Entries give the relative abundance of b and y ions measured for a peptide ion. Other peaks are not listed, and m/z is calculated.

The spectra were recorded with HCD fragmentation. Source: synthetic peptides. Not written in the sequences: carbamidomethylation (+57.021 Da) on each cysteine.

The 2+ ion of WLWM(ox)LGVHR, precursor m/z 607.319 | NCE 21
{175.119, 10} y1 | {300.171, 39} b2 | {312.178, 10} y2 | {411.246, 6} y3 | {457.737, 70} y7++ | {468.268, 26} y4 | {514.279, 24} y8++ | {581.352, 19} y5 | {728.387, 21} y6 | {746.369, 9} b5
{914.466, 100} y7 | {1039.518, 9} b8

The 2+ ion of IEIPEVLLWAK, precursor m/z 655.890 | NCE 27
{218.150, 1} y2 | {243.134, 100} b2 | {356.218, 12} b3 | {404.229, 4} y3 | {478.284, 43} y8++ | {517.313, 3} y4 | {534.826, 17} y9++ | {630.397, 3} y5 | {729.466, 3} y6 | {858.508, 3} y7
{955.561, 67} y8 | {1068.645, 10} y9 | {1197.688, 2} y10

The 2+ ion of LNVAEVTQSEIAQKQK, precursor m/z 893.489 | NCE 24
{228.134, 34} b2 | {275.171, 25} y2 | {327.203, 49} b3 | {398.240, 21} b4 | {403.266, 39} y3 | {527.282, 36} b5 | {531.325, 20} y4 | {602.362, 40} y5 | {626.351, 39} b6 | {630.351, 6} y11++
{715.446, 30} y6 | {730.391, 57} y13++ | {779.925, 52} y14++ | {836.947, 10} y15++ | {844.489, 24} y7 | {931.521, 54} y8 | {1059.579, 34} y9 | {1160.627, 100} y10 | {1184.616, 12} b11 | {1259.695, 44} y11
{1383.711, 7} b13 | {1388.738, 28} y12 | {1459.775, 22} y13

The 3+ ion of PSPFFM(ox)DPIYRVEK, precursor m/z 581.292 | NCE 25
{147.113, 3} y1 | {185.092, 29} b2 | {429.213, 2} b4 | {452.766, 28} y7++ | {576.282, 3} b5 | {583.797, 2} y9++ | {657.332, 8} y10++ | {694.388, 5} y5 | {730.866, 7} y11++ | {779.392, 100} y12++
{798.382, 3} b13++ | {822.908, 21} y13++ | {838.344, 7} b7 | {904.525, 7} y7 | {1019.552, 1} y8

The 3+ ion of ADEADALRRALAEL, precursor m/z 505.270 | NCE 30
{132.102, 5} y1 | {187.071, 17} b2 | {316.114, 3} b3 | {506.817, 13} y9++ | {564.330, 12} y10++ | {591.815, 2} b11++ | {599.849, 38} y11++ | {627.333, 3} b12++ | {664.370, 100} y12++ | {691.855, 15} b13++
{721.884, 78} y13++

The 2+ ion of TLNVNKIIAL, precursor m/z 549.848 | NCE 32
{132.102, 71} y1 | {203.139, 85} y2 | {215.139, 58} b2 | {329.182, 38} b3 | {428.250, 20} b4 | {557.402, 15} y5 | {670.388, 33} b6 | {671.445, 27} y6 | {783.472, 100} b7 | {884.556, 39} y8
{896.556, 31} b8 | {967.594, 15} b9

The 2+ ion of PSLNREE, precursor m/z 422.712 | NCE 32
{148.060, 1} y1 | {185.092, 8} b2 | {433.204, 2} y3 | {547.247, 12} y4 | {660.331, 30} y5 | {747.363, 100} y6